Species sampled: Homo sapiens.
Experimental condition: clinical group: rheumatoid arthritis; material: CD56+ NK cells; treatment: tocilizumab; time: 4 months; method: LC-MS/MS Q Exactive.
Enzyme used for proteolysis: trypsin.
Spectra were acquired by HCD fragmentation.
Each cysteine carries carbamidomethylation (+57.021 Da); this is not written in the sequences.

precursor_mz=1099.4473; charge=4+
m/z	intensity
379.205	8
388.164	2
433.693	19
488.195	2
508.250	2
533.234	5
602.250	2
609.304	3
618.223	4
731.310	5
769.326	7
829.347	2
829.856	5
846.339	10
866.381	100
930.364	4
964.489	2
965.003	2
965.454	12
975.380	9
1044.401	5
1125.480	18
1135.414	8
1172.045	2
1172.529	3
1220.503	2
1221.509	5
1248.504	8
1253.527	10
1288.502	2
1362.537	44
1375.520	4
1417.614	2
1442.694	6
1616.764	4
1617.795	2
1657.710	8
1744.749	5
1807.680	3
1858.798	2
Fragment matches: 379.205 = y3+, 388.164 = internal-CLN, 433.693 = y7++, 488.195 = b8++, 508.250 = y4+, 533.234 = internal-PGSYQ, 609.304 = y5+, 618.223 = b5+, 731.310 = b6+, 769.326 = y6+, 829.347 = y14++, 829.856 = y14++ isotope, 846.339 = b7+, 866.381 = y7+, 965.454 = y8+, 975.380 = b8+, 1125.480 = y9+, 1135.414 = b9+, 1220.503 = a10+, 1221.509 = a10+ isotope, 1248.504 = b10+, 1253.527 = y10+, 1362.537 = b11+, 1657.710 = y14+, 1744.749 = y15+, 1807.680 = b15+, 1858.798 = y16+
Putative IDs:
  GRCEDIDECLNPSTCPDEQCVNSPGSYQCVPCTEGFR via the M+1 peak 90%
Modified residues: only the fixed ones | Chemical formula: C175H269N53O68S6 | Calculated monoisotopic mass: 4392.7545 Da | Taxon: Homo sapiens | Measured neutral mass: 4393.760 Da (M+1 peak)